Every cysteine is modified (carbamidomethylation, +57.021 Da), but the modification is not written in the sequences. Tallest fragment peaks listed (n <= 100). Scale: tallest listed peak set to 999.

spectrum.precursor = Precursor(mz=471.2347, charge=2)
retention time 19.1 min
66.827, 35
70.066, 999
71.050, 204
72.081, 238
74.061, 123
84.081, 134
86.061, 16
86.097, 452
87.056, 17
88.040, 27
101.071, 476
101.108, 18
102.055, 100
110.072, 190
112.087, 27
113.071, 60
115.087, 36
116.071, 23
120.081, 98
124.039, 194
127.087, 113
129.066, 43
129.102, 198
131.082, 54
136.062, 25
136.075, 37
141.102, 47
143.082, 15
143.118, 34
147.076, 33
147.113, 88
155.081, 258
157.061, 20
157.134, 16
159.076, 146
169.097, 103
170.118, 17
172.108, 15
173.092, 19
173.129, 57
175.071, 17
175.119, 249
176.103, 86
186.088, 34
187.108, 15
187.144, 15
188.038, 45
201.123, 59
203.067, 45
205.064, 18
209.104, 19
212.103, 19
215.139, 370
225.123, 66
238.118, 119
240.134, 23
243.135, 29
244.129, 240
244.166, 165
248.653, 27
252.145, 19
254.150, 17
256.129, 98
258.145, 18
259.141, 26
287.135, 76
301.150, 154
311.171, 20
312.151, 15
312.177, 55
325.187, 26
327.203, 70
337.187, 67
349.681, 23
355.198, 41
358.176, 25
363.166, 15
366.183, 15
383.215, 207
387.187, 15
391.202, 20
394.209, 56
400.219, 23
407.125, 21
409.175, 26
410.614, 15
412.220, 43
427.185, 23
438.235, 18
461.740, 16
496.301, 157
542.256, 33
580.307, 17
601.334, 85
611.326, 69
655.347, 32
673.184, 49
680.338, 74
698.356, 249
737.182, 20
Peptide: TGQPGTVGPAG (low, 50%)
Identified fragments:
mz,ion
70.066,immonium P
72.081,immonium V
74.061,a1
101.071,immonium Q
129.066,y2-H2O
131.082,a2
147.076,y2
159.076,b2
238.118,int(PGT-H2O)
240.134,int(GTV-H2O)
244.129,y3
254.150,int(VGP)
256.129,int(PGT)
258.145,int(GTV)
259.141,a3
287.135,b3
301.150,y4
325.187,int(VGPA)
355.198,int(PGTV)
400.219,y5
412.220,int(PGTVG)
542.256,b6
655.347,y8
680.338,b8-H2O

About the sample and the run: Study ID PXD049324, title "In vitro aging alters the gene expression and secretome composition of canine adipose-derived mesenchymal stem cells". Origin (species): Canis lupus familiaris. Sample conditions: strain: adipose-derived mesenchymal stem cells; material: secretome (conditioned culture medium); health: healthy donor; medium: serum-free DMEM low glucose, 48 h; extract: TCA/deoxycholate protein precipitation, trypsin digest. The peptides come from proteins digested with trypsin. Acquired on Q Exactive Plus.